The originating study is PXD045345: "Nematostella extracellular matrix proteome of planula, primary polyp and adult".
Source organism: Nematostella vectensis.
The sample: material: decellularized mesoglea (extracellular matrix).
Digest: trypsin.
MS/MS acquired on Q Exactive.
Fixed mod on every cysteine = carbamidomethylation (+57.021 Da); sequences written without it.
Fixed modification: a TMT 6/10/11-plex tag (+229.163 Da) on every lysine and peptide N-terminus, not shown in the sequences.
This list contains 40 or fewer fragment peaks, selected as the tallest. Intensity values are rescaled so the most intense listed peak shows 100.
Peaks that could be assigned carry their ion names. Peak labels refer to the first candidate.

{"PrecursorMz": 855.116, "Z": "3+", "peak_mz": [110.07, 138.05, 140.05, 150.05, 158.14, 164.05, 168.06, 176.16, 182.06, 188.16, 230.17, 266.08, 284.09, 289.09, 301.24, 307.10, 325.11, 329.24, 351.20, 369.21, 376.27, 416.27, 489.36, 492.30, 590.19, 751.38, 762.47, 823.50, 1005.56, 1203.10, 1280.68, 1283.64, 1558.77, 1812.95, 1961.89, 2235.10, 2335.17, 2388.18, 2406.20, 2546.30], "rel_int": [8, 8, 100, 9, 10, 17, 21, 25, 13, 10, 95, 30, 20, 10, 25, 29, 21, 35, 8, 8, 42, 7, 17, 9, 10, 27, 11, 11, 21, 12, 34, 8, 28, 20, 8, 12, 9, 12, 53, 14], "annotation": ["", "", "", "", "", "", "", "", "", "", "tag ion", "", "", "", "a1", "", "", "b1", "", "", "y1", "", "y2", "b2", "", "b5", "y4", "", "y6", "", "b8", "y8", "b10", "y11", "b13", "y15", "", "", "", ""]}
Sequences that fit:
* VYGSDGKDYDNECLLK 99%
Formula: C104[13C]12H182N23[15N]3O36S
Explained intensity: 45%
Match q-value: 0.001
Specificity: one end was not made by the enzyme
Residues the ladder does not order: G3-D5, G6-D8, Y9-D10, N11-E12